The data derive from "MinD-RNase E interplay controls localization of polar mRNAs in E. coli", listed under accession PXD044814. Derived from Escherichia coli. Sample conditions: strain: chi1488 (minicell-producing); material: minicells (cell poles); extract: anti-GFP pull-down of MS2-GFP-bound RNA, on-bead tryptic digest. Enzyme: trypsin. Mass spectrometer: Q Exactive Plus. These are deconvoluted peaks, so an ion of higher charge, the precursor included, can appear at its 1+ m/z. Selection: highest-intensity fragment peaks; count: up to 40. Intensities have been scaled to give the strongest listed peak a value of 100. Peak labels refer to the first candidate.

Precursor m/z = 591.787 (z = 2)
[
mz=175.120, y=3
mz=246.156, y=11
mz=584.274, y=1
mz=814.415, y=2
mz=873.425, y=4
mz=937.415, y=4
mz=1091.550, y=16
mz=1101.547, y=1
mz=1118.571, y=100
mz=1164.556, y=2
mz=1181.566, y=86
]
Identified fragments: y1 175.120 | y2 246.156 | b9 937.415 | y8-NH3 814.415 | b9-CH4SO 873.425
Peptide: M[+15.9949]GFGATRAEAR (confidence 60%)